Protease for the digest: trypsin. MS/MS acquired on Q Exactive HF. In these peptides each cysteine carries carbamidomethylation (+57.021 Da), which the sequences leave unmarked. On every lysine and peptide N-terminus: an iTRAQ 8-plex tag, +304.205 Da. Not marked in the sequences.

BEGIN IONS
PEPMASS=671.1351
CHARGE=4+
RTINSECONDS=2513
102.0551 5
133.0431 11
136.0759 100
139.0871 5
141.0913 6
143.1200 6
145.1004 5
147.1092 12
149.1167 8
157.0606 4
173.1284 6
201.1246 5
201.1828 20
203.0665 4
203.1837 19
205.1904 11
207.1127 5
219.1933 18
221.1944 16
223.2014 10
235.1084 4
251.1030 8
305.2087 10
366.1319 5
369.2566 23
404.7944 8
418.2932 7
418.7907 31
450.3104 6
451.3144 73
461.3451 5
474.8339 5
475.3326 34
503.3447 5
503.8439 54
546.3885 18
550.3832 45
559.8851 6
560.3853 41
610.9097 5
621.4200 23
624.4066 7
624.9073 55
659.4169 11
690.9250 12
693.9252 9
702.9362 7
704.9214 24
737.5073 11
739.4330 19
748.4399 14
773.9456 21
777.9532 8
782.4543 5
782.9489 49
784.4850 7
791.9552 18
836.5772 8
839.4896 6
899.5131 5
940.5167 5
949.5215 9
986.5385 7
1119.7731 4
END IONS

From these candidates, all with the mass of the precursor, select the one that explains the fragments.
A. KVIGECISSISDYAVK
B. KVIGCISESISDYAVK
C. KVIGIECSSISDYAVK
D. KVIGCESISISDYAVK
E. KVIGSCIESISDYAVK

C

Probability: 99%
Fragment ions: immonium Y = 136.08; y1 = 451.31; b6^2+ = 624.91; b4^2+ = 503.84; b9-18^2+ = 782.95; y2 = 550.38; b5^2+ = 560.39; b3^2+ = 475.33; b2^2+ = 418.79; b7^2+ = 704.92; y3 = 621.42; b1^2+ = 369.26; b8-18^2+ = 739.43; b9^2+ = 791.96; b8^2+ = 748.44; b1 = 737.51; immonium C(cam) = 133.04; tag ion = 305.21; b12^2+ = 949.52; b2 = 836.58; y4 = 784.49; y6 = 986.54; b10-18^2+ = 839.49; int. YA-28 = 207.11; immonium E = 102.06; y5 = 899.51; b12-18^2+ = 940.52; int. YA = 235.11; b5 = 1119.77; int. SD = 203.07